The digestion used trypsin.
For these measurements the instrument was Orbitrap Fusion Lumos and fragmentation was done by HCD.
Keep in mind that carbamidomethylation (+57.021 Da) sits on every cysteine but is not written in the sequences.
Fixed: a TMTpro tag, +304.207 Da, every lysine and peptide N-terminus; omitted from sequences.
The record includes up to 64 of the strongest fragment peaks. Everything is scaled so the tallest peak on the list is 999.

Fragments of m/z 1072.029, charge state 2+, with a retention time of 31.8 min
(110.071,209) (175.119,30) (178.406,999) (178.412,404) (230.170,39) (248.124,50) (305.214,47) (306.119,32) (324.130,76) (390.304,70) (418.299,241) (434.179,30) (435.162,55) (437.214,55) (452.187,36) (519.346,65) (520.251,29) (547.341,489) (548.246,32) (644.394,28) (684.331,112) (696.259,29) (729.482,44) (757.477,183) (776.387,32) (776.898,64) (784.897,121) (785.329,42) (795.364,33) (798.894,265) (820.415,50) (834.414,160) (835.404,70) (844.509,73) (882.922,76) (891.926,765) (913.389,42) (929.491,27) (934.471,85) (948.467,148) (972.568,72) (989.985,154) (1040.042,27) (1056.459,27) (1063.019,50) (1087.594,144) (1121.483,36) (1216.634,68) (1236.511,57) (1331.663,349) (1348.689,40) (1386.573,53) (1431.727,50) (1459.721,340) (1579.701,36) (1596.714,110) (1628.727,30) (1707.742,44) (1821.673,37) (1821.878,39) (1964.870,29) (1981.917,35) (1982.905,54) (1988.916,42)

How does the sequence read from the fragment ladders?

Precursor m/z 1072.029 at 2+ works out to 2142.043 Da neutral mass.

With water plus a proton (19.018) as the starting point, the y ladder from the C-terminus reads:
y2 248.124: +229.106 = a gap consistent with Q + T
y ion 684.331: +436.207 = an unassigned stretch
y ion 1056.459: +372.128 = an unassigned stretch
y ion 1386.573: +330.114 = an unassigned stretch
y ion 1596.714: +210.141 = a gap consistent with L/I + P
Step from the last y ion to MH+: 546.34 = a gap consistent with E + L/I, after taking off the terminal +304.21

From a start of one proton (1.007), the b ions read from the N-terminal end:
b1 418.299: +417.292 = L/I with the terminal +304.21
b2 547.341: +129.042 = E
b3 644.394: +97.053 = P
b4 757.477: +113.083 = L/I
b5 844.509: +87.032 = S
b6 972.568: +128.059 = Q
b7 1087.594: +115.026 = D
b8 1216.634: +129.040 = E
b9 1331.663: +115.029 = D
b10 1459.721: +128.058 = Q

What the steps support is LEPLSQDEDQ{436.207}{229.106}; they leave the rest open. Each L may be isoleucine.

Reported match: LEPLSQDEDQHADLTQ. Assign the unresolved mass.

HADL accounts for the 436.207 gap (calc. 436.207).
TQ accounts for the 229.106 gap (calc. 229.106).
Peptide mass: 2142.040 Da (calculated).

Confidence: 99%
Peaks accounted for:
891.926,b13++
547.341,b2
1331.663,b9
1459.721,b10
798.894,b11++
418.299,b1
110.071,immonium H
757.477,b4
834.414,b12++
989.985,b15-H2O++
948.467,b14++
1087.594,b7
684.331,y6
1596.714,y14
324.130,internal HAD
882.922,b13-H2O++
844.509,b5
972.568,b6
390.304,a1
1216.634,b8
519.346,a2
437.214,internal HADL
1386.573,y12
1063.019,prec-H2O++
1431.727,a10
248.124,y2
305.214,tag ion
729.482,a4
1707.742,y15-H2O
452.187,internal DQHA
795.364,y7-NH3
644.394,b3
1056.459,y9